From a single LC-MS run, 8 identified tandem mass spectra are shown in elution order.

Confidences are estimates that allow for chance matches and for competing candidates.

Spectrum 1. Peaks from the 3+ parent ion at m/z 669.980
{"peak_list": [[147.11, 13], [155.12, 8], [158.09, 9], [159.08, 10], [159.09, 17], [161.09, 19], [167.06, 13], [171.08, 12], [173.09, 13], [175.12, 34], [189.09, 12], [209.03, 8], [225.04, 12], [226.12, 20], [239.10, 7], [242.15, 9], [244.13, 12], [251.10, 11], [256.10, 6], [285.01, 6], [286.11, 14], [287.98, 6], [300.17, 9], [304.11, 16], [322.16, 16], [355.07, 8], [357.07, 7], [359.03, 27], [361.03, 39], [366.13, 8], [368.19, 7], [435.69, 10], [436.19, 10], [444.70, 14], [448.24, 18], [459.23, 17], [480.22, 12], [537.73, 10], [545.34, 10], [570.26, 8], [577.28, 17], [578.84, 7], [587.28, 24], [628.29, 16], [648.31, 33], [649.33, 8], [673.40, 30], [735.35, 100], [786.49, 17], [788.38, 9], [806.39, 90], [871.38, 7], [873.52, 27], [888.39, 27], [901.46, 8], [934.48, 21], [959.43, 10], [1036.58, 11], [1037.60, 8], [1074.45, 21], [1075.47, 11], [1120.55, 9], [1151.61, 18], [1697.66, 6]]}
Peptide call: (fo)-HRHQWDADKASAEMAAR
ID confidence: 0.85
Other contenders: none close
Modified residues: formylation on the N-terminus
Monoisotopic mass: 2006.9129 Da
Protein match: Putative Outer membrane protein, OmpA/MotB family (NITMOv2_0198, A0A0K2G6R5)
Assignments:
ion	m/z
y1-NH3	158.09
AS internal	159.08
Imm-W	159.09
y1	175.12
DK internal	244.13
y3-NH3	300.17
b2	322.16
b6-H2O++	435.69
b6-NH3++	436.19
b6++	444.70
y4	448.24
b3	459.23
b7++	480.22
b8++	537.73
b4-NH3	570.26
y5	577.28
b4	587.28
b10-H2O++	628.29
y6	648.31
y7	735.35
y8-H2O	788.38
y8	806.39
b6	888.39
y9	934.48
b7	959.43
b8	1074.45
y11	1120.55

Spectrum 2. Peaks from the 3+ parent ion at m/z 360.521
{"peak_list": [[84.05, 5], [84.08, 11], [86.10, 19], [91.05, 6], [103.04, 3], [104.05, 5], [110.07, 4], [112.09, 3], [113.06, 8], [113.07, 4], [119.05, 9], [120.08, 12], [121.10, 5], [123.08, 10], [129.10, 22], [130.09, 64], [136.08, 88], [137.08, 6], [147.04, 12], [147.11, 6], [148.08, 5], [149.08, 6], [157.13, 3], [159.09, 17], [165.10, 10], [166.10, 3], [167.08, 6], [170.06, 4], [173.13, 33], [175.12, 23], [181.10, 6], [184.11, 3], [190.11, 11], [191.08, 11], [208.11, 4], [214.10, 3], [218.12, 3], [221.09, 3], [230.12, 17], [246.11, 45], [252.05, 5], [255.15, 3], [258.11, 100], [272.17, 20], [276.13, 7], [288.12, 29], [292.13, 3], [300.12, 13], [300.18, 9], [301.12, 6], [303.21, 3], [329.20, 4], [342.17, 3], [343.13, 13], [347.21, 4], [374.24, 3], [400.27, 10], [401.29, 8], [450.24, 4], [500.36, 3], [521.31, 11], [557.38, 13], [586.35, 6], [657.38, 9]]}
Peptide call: YQMAWKPR
ID confidence: 0.90
Other contenders: none close
Modified residues: none
Monoisotopic mass: 1078.5382 Da
Protein match: Alginate export domain-containing protein (NITMOv2_4425, A0A0K2GIM6)
Assignments:
ion	m/z
Imm-Q-NH3	84.05
Imm-K-NH3	84.08
Imm-M	104.05
Imm-R-NH3	112.09
Imm-Y	136.08
Imm-Y 13C	137.08
Imm-W	159.09
y1	175.12
y2-NH3	255.15
y2	272.17
b2	292.13
y5++	329.20
y3	400.27
y7-NH3++	450.24
y4	586.35
y5	657.38

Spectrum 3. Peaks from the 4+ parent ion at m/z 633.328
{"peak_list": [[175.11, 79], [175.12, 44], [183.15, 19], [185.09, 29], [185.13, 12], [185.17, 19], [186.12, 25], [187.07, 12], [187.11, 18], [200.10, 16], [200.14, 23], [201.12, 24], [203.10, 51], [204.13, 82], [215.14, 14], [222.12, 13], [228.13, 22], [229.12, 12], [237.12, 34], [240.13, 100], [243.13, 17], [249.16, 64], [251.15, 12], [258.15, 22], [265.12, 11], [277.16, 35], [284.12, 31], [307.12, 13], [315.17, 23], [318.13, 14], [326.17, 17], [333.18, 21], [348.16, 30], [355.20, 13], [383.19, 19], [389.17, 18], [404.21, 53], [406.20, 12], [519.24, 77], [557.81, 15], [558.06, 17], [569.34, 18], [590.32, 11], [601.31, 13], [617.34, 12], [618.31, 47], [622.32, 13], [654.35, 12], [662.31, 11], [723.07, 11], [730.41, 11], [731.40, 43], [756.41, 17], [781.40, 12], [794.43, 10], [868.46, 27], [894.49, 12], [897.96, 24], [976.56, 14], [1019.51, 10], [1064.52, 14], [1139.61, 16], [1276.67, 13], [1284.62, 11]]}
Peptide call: TTYLEKPADVKETWHLVN(deam)AEGK
ID confidence: 0.99
Other contenders: none close
Modified residues: deamidation on N18
Monoisotopic mass: 2529.2751 Da
Protein match: Large ribosomal subunit protein uL13 (rplM, A0A0K2GC42)
Assignments:
ion	m/z
a2	175.11
b2-H2O	185.09
y2-H2O	186.12
AD internal	187.07
y2-NH3	187.11
b2	203.10
y2	204.13
LE-CO internal	215.14
TY-CO internal	237.12
EK-H2O internal	240.13
LE internal	243.13
YL-CO internal	249.16
HL internal	251.15
EK internal	258.15
TY internal	265.12
YL internal	277.16
PAD internal	284.12
y3-H2O	315.17
y3	333.18
b3-H2O	348.16
EKP internal	355.20
PADV internal	383.19
y4	404.21
y5	519.24
y6	618.31
y7	731.40
y8	868.46
y16++	897.96
b9	1019.51
y11	1284.62

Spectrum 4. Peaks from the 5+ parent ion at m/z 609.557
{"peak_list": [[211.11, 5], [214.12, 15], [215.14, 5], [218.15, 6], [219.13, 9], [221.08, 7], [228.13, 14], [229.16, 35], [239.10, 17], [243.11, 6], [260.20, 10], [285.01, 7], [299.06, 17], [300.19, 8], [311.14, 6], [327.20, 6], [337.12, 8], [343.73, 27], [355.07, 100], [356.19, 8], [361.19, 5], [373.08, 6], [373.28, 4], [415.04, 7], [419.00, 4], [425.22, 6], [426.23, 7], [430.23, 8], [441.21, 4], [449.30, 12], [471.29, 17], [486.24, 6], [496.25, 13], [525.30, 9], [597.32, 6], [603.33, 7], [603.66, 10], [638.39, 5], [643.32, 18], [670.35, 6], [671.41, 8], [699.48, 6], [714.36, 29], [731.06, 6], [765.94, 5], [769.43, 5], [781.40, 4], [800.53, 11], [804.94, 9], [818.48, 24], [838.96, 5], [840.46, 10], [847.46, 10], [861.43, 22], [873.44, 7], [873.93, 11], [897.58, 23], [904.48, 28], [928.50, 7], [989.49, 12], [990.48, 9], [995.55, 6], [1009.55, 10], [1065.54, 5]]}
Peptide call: DAKERDGQQVLRPLSNPIKPTGGLVILK as its M+1 isotope
ID confidence: 0.90
Other contenders: none close
Modified residues: none
Monoisotopic mass: 3041.7350 Da
Protein match: Dihydroxy-acid dehydratase (ilvD, A0A0K2GGT9)
Assignments:
ion	m/z
y2	260.20
y3	373.28
y9++	449.30
b16+++	603.33
y7	699.48
y8	800.53
b15++	847.46
y9	897.58
b16++	904.48
b18++	1009.55

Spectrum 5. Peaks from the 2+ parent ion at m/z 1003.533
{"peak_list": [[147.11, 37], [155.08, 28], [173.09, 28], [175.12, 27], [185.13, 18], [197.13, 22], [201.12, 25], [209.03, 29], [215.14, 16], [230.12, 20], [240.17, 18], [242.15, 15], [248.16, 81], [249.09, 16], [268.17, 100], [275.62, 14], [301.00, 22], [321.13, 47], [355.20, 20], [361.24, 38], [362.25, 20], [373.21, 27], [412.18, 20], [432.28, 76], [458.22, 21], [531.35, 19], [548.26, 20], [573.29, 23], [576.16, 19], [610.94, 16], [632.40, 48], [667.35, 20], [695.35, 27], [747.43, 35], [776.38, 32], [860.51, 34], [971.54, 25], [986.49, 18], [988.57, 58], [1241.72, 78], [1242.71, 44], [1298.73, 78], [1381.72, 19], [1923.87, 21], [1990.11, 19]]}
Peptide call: ATISSTM(ox)GPGVQLDTVALTK
ID confidence: 0.99
Other contenders: none close
Modified residues: oxidation on M7
Monoisotopic mass: 2005.0402 Da
Protein match: Large ribosomal subunit protein uL1 (rplA, A0A0K2G9K8)
Assignments:
ion	m/z
y1	147.11
b2-H2O	155.08
b2	173.09
AL internal	185.13
TI-H2O internal	197.13
IS internal	201.12
TI internal	215.14
QL internal	242.15
y2	248.16
TM(ox) internal	249.09
b3-H2O	268.17
b4-H2O	355.20
y3	361.24
b4	373.21
y4	432.28
y5	531.35
y6	632.40
y7	747.43
y8	860.51
y9-NH3	971.54
y9	988.57
y12	1241.72
y13	1298.73

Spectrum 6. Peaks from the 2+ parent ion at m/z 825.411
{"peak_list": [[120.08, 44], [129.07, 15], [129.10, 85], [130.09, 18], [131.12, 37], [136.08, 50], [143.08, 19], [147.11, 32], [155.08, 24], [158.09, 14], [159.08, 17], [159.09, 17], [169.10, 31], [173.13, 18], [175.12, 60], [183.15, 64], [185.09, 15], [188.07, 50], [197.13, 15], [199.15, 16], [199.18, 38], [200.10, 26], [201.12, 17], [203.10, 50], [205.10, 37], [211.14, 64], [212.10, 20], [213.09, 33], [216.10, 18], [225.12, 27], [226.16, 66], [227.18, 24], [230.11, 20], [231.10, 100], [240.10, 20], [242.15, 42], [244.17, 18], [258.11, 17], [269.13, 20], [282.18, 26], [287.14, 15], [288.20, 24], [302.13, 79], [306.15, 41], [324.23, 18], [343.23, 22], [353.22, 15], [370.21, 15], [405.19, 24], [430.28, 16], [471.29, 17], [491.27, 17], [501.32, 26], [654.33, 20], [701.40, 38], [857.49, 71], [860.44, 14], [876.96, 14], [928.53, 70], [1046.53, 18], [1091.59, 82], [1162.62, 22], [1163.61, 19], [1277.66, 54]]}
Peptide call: TEAAN(deam)AYAGVAEAALAR
ID confidence: 0.95
Other contenders: none close
Modified residues: deamidation on N5
Monoisotopic mass: 1648.8057 Da
Protein match: Putative Small-conductance mechanosensitive channel MscS (NITMOv2_2519, A0A0K2GEC1)
Assignments:
ion	m/z
Imm-Y	136.08
y1-NH3	158.09
y1	175.12
a2	203.10
b2-H2O	213.09
b2	231.10
AAN(deam) internal	258.11
b3	302.13
AYA internal	306.15
y4	430.28
y5	501.32
y7	701.40
y9	857.49
y10	928.53
y11	1091.59
y12	1162.62
y13	1277.66

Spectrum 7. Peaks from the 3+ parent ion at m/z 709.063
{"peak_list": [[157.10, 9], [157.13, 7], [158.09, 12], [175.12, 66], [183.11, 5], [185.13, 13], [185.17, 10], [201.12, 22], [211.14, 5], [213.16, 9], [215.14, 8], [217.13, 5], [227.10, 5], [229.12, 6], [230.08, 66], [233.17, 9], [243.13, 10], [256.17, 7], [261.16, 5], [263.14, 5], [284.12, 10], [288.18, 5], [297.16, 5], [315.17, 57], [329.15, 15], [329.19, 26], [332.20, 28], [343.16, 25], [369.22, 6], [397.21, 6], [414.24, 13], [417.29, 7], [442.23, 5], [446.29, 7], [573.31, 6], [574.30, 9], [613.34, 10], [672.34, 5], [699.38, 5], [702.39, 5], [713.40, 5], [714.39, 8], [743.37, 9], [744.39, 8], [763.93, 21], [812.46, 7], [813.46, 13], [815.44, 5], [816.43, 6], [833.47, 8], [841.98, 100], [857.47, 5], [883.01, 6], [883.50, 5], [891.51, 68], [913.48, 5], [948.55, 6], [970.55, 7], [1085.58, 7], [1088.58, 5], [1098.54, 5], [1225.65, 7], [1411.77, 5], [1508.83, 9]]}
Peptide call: GGDIVGVVSVRDLLMFYKR as its M+1 isotope
ID confidence: 0.99
Other contenders: none close
Modified residues: none
Monoisotopic mass: 2123.1561 Da
Protein match: CBS domain-containing protein (NITMOv2_1735, A0A0K2GB32)
Assignments:
ion	m/z
VG internal	157.10
y1-NH3	158.09
y1	175.12
IV-CO internal	185.17
DI-CO internal	201.12
IV internal	213.16
DI internal	229.12
b3	230.08
VGV internal	256.17
a4	315.17
b4	343.16
a5	414.24
b5	442.23
y4	613.34
y11++	714.39
y5	744.39
y12++	763.93
y13++	813.46
y14-NH3++	833.47
y14++	841.98
y6	857.47
b10	883.50
y15++	891.51
y7	970.55
y8	1085.58
y12-H2O	1508.83

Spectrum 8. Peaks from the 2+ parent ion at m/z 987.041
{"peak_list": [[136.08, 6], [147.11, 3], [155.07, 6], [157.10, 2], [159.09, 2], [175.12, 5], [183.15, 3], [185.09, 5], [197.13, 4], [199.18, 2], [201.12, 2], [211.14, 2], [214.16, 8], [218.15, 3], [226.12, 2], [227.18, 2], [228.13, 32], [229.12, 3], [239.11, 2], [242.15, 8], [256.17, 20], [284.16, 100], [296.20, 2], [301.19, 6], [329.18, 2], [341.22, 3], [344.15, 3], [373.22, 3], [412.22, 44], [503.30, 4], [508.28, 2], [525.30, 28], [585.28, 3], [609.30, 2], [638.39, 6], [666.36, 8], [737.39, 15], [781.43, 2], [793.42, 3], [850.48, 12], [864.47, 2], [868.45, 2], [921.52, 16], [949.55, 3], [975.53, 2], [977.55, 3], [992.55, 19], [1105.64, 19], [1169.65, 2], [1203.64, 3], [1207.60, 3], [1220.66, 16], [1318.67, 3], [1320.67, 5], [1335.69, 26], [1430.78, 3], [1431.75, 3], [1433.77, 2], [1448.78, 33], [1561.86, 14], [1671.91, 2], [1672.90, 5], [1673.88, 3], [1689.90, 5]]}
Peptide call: (fo)-GVVQILDDLAALAYREAK
ID confidence: 0.90
Other contenders: none close
Modified residues: formylation on the N-terminus
Monoisotopic mass: 1972.0629 Da
Protein match: Viral histone-like protein (hupB, A0A0K2GIF8)
Assignments:
ion	m/z
Imm-Y	136.08
y1	147.11
a2	157.10
b2	185.09
IL-CO internal	199.18
y2-NH3	201.12
QI-CO internal	214.16
y2	218.15
IL internal	227.18
VQ internal	228.13
LD internal	229.12
QI internal	242.15
a3	256.17
b3	284.16
y3-H2O	329.18
VQI internal	341.22
LDD internal	344.15
b4	412.22
y4	503.30
b5-NH3	508.28
b5	525.30
b6	638.39
y5	666.36
y6	737.39
y14++	781.43
y7	850.48
b8	868.45
y8	921.52
y9-NH3	975.53
y9	992.55
y10	1105.64
y11-NH3	1203.64
y11	1220.66
y12-NH3	1318.67
y12	1335.69
y13-H2O	1430.78
y13-NH3	1431.75
y13	1448.78
y14	1561.86
y15-H2O	1671.91
y15-NH3	1672.90

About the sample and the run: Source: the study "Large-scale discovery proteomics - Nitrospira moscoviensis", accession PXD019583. The sample material stems from Nitrospira moscoviensis. Sample details: strain: M-1; genome: NZ_CP011801.1; material: cells; medium: NOB mineral salts medium with nitrite; setting: membrane bioreactor, steady state; extract: membrane protein fraction (DDM solubilised). Cleaved with trypsin. The data come from Q Exactive.